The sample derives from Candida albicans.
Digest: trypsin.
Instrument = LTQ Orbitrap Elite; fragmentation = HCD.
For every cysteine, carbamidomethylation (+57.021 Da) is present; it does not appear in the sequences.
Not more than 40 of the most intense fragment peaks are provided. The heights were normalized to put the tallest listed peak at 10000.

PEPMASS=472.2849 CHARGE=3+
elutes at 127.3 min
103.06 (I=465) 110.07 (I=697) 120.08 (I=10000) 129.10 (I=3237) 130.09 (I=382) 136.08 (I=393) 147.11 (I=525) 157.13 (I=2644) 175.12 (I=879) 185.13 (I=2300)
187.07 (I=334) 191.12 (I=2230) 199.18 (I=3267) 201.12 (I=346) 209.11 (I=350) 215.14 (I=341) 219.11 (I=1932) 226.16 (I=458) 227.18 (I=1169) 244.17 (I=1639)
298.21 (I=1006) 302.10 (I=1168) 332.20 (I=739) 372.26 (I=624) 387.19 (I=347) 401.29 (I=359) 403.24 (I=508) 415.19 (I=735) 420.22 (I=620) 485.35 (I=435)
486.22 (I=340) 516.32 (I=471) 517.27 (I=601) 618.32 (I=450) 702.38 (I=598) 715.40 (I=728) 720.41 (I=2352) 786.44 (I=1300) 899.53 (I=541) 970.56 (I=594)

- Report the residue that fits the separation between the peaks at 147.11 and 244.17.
  The residue matching the gap of 97.06 is proline (P), residue mass 97.05.

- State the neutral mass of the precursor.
  (m/z − 1.00728) × 3 = 1413.833 Da.

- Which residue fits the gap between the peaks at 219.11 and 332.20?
  Spacing 113.09 -> leucine or isoleucine (L/I), residue mass 113.08.

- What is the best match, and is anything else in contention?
  FAILALADDLKPK
Est. probability: 99%
Alternative assignments: none in contention

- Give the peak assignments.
  m/z 147.11: y1
m/z 244.17: y2
m/z 372.26: y3
m/z 485.35: y4
m/z 715.40: y6
m/z 786.44: y7
m/z 899.53: y8
m/z 970.56: y9
m/z 219.11: b2
m/z 332.20: b3
m/z 516.32: b5
m/z 129.10: y1-H2O
m/z 130.09: y1-NH3
m/z 226.16: y2-H2O
m/z 191.12: a2
m/z 157.13: AI-CO internal
m/z 185.13: AI internal
m/z 187.07: AD internal
m/z 199.18: IL-CO internal
m/z 227.18: IL internal
m/z 298.21: AIL internal
m/z 302.10: ADD internal
m/z 415.19: LADD internal
m/z 120.08: imm. F

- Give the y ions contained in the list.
  y1, y2, y3, y4, y6, y7, y8 and y9.

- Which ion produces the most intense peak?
  m/z 120.08 = imm. F; the immonium ion of phenylalanine.

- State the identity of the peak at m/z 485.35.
  m/z 485.35: y4, the last 4 residues (LKPK), charge 1+.